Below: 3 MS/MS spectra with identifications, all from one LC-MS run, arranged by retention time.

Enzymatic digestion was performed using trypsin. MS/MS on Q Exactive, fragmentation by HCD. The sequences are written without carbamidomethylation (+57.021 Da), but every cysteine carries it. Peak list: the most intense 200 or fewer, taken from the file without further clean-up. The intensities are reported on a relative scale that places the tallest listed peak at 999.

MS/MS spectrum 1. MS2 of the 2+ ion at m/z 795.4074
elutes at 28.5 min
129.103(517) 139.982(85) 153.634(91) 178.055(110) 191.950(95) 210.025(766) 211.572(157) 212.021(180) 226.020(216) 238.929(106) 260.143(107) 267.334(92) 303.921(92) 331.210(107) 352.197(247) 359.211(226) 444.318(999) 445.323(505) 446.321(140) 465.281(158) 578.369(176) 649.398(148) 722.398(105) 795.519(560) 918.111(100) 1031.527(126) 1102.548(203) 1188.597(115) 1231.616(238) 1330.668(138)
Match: MKVEAAEQNTR(cit)GVR (prob. 85%); else another sequence or form (prob. 15%)
Modified residues: citrullination on R11 | Precursor neutral mass: 1588.800 Da
Ions assigned:
ion	m/z
b2	260.143
y3	331.210
b3	359.211
y9	1031.527
y10	1102.548
y11	1231.616
y12	1330.668

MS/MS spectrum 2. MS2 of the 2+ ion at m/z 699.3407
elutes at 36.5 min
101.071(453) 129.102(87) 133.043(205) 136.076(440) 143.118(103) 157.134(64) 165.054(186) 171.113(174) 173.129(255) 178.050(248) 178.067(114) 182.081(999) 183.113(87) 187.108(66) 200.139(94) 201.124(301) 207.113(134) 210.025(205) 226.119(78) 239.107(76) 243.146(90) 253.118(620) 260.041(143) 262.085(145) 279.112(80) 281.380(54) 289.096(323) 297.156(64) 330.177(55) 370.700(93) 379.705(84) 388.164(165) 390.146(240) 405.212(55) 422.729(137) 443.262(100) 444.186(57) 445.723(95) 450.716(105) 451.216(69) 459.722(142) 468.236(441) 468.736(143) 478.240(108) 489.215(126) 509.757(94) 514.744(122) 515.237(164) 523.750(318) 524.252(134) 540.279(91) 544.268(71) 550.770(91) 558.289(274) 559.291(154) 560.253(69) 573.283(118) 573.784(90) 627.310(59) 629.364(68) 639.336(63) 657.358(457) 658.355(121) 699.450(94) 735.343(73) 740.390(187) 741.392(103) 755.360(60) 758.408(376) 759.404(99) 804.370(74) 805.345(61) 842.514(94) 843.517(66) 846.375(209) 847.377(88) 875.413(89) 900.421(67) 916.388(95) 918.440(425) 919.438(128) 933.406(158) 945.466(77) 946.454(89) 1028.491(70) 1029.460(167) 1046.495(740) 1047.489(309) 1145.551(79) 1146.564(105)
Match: LSNKDVTCQVAY (prob. 99%)
Modified residues: only the fixed ones | Precursor neutral mass: 1396.667 Da | Cleavage: one end was not made by the enzyme
Ions assigned:
ion	m/z
immonium Q	101.071
immonium C(cam)	133.043
immonium Y	136.076
int. VA-28	143.118
int. VA	171.113
a2	173.129
y1	182.081
b2-18	183.113
b2	201.124
int. NK	243.146
y2	253.118
int. TC	262.085
int. CQ	289.096
b3-18	297.156
int. SNK	330.177
b7-18^2+	370.700
b7^2+	379.705
int. CQV	388.164
int. TCQ	390.146
b4	443.262
b8-18^2+	450.716
b8-18^2+ 13C	451.216
b8^2+	459.722
int. VTCQ	489.215
b9-18^2+	514.744
b9-17^2+	515.237
b9^2+	523.750
b9^2+ 13C	524.252
b5-18	540.279
b5	558.289
b5 13C	559.291
b10^2+	573.283
b10^2+ 13C	573.784
a6	629.364
b6	657.358
b7-18	740.390
b7-18 13C	741.392
b7	758.408
b7 13C	759.404
b8-18	900.421
b8	918.440
b8 13C	919.438
b9-18	1028.491
b9-17	1029.460
b9	1046.495
b9 13C	1047.489

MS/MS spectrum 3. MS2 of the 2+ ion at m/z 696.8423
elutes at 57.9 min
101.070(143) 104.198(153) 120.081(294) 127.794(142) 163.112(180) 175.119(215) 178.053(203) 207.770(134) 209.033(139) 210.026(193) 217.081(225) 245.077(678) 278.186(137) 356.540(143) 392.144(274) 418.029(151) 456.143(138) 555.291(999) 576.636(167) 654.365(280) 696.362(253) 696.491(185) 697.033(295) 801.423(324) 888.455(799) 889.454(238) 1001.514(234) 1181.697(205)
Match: DEFLSFVPAPDR (prob. 99%)
Modified residues: none | Source protein: Protein-arginine deiminase type-4 (PADI4, Q9UM07) | Precursor neutral mass: 1391.670 Da | Cleavage: one end was not made by the enzyme
Ions assigned:
ion	m/z
immonium F	120.081
y1	175.119
a2	217.081
b2	245.077
b3	392.144
y5	555.291
y7	801.423
y8	888.455
y8 13C	889.454